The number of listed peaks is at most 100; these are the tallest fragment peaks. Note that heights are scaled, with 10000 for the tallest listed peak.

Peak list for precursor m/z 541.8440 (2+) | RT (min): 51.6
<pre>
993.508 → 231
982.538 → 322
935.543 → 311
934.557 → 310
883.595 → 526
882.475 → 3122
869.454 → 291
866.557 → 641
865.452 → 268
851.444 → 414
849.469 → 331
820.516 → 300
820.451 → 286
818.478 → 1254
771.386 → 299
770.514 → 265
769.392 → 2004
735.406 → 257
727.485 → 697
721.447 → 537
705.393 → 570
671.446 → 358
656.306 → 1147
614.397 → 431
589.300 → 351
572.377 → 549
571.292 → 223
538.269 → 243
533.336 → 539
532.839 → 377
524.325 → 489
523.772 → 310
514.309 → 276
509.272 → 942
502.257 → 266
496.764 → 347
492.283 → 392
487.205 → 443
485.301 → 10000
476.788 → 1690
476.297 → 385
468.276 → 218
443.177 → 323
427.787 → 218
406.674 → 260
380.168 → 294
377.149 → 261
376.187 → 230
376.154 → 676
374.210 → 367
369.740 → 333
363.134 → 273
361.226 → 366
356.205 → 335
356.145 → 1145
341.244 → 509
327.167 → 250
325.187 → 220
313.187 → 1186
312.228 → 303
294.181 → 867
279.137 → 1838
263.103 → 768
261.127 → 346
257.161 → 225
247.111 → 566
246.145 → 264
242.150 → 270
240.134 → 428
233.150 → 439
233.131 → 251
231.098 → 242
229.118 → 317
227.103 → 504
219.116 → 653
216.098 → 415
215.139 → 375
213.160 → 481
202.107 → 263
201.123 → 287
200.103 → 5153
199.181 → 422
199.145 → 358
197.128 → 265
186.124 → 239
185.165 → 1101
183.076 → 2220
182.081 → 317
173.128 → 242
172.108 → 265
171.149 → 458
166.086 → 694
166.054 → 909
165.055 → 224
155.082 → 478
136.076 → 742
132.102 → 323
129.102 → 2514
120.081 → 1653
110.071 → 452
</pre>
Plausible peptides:
1. AQRILRVNL (prob. 0.99)
Calculated monoisotopic mass: 1081.6720 Da
Precursor mass error: +1.3 ppm
Intensity explained: 20%
Backbone bonds with an ion: 6 of 8
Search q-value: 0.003
Protein: Coiled-coil domain-containing protein 71 (CCDC71, Q8IV32)
Organism: Homo sapiens
Peak annotations:
- 132.102: y1
- 172.108: a2
- 183.076: b2-NH3
- 200.103: b2
- 229.118: y2-NH3
- 246.145: y2
- 356.205: b3
- 361.226: b6-NH3^2+
- 369.740: b6^2+
- 476.297: b8^2+
- 532.839: p-H2O^2+
- 533.336: p-NH3^2+
- 614.397: y5
- 721.447: b6-NH3
- 727.485: y6
- 820.516: b7-NH3
- 866.557: y7-NH3
- 934.557: b8-NH3

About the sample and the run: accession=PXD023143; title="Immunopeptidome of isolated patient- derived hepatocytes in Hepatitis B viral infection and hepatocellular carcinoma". The sample comes from Homo sapiens. Digestion protocol: none (no protease). MS instrument: Orbitrap Fusion Lumos | fragmentation: HCD.